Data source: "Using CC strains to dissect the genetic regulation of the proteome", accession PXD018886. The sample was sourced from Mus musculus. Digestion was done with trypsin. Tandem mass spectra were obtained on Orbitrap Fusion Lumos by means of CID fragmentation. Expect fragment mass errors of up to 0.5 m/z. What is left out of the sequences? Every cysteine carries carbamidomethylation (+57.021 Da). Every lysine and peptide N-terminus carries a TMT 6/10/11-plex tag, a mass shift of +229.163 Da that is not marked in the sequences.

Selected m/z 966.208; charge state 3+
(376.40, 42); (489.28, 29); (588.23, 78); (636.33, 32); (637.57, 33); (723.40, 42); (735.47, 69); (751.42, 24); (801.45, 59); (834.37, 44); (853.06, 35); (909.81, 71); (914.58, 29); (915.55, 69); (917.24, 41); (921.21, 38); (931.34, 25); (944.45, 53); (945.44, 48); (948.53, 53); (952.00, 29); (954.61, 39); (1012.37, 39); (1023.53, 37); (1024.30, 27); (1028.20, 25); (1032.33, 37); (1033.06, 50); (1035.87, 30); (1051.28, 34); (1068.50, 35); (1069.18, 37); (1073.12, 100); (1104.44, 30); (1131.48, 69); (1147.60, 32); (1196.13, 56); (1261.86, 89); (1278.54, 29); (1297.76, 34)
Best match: TATALFESPLSATVQDALQSFLK
Estimated confidence: 0.90
Other possibilities: none in contention
Modified residues: only the fixed ones; Elemental formula: C126[13C]8H216N28[15N]2O40; Theoretical neutral mass: 2895.5999 Da; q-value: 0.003; From protein: Regulator of microtubule dynamics protein 3 (Rmdn3, Q3UJU9); Neutral mass: 2895.602 Da; Order not shown by the fragments: T1-F6, E7-P9, L10-V14, Q15-D16, A17-L18
Peak annotations: y1 at 376.40; y2 at 489.28; y3 at 636.33; y4 at 723.40; b13-H2O^2+ at 751.42; b6 at 834.37; b16^2+ at 931.34; b18^2+ at 1023.53; y17^2+ at 1032.33; y7 at 1035.87; b20^2+ at 1131.48; b9 at 1147.60; y9 at 1278.54